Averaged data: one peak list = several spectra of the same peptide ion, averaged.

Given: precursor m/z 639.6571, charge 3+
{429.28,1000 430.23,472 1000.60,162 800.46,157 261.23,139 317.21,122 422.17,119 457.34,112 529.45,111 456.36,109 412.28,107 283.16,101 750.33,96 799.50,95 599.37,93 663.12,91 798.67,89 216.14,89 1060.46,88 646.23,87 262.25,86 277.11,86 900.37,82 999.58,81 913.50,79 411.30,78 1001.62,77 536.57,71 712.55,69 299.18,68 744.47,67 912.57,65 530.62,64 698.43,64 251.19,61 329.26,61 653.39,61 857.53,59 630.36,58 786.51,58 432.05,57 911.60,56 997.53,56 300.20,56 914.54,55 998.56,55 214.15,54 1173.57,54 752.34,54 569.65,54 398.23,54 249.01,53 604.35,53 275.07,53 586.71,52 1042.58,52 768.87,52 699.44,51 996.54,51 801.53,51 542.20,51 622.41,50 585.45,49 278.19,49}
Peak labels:
| m/z | ion |
|---|---|
| 261.23 | y2 +NK |
| 429.28 | y4 +PA |
| 786.51 | y7 +M[Oxidation]PI |
| 900.37 | y8 +N |
| 1060.46 | y9 +C[Carbamidomethyl] |
| 1173.57 | y10 +I |
| 317.21 | b3 +TSQ |
| 529.45 | b5 +LV |
| 857.53 | b8 +SQI |
| 411.30 | y4-H2O |
| 622.41 | y6-NH3 |
| 299.18 | b3-H2O |
| 599.37 | b6-NH3 |
| 999.58 | b9-H2O |
| 412.28 | b4-H2O or y4-NH3 |
Ranked matches: {"TSQLVSQIC[Carbamidomethyl]NM[Oxidation]PIPANK": 0.99}
Mods: carbamidomethylation on C9 and oxidation on M11; Calculated monoisotopic mass: 1915.9496 Da; Intensity explained: 36%; Backbone bonds with an ion: 8 of 16; From protein: 2-isopropylmalate synthase (leuA, P09151); Position in protein: 269-285

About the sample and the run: The biological source of the sample is Escherichia coli. Fragmentation: HCD. The fragment scans are low resolution (about ±0.5 m/z).